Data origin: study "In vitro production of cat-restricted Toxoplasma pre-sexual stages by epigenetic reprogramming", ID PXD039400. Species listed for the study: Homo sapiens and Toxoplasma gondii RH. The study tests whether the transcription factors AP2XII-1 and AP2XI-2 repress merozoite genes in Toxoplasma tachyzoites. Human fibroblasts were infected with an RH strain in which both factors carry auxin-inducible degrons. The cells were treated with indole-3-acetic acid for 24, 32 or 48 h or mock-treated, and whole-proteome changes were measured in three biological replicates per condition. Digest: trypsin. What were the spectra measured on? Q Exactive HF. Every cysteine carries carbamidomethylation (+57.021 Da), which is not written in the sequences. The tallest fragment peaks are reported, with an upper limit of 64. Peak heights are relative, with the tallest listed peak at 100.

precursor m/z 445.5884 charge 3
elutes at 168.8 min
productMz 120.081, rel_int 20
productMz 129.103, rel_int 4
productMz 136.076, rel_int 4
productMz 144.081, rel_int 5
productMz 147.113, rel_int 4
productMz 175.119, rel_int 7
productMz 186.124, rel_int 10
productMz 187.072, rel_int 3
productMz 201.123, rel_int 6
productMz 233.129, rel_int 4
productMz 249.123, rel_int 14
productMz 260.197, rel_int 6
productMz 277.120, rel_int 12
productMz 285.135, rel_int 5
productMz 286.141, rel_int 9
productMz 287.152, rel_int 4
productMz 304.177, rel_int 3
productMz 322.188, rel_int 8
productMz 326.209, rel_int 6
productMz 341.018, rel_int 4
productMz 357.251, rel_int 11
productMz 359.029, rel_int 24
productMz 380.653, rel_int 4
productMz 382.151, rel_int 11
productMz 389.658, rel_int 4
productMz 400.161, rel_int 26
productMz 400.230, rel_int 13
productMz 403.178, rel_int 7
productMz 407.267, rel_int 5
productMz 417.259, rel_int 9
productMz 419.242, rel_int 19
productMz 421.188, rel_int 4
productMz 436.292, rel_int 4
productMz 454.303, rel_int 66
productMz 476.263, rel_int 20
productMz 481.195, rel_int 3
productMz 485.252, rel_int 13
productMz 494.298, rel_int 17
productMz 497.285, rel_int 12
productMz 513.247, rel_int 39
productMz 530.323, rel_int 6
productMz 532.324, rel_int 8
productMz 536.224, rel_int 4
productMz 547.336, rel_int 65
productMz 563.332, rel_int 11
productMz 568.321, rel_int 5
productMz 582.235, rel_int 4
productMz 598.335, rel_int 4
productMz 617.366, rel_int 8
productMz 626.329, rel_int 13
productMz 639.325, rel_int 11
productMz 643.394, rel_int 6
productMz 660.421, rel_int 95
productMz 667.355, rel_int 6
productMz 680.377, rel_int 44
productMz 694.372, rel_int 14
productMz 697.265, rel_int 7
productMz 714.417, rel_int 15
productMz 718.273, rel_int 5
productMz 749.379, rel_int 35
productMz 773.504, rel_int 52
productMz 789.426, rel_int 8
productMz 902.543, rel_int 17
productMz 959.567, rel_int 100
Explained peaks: 120.081 [immonium F]; 129.103 [y1-H2O]; 147.113 [y1]; 249.123 [a2]; 277.120 [b2]; 286.141 [internal EVG]; 417.259 [internal LFR]; 547.336 [y4]; 643.394 [y5-NH3]; 660.421 [y5]; 773.504 [y6]; 902.543 [y7]; 959.567 [y8]
Proposed sequence: FEVGEILFRPK - confident, 99%
PTMs: none | Molecular formula: C64H99N15O16 | Calculated mass: 1333.7394 Da | Intensity explained: 41% | Backbone bonds with an ion: 7 of 10 | Protein: Actin-like family protein ARP4a, putative (BN1205_056320, B9QIU0) | Protein positions: 566-576 | Taxon: Toxoplasma gondii | Precursor neutral mass: 1333.743 Da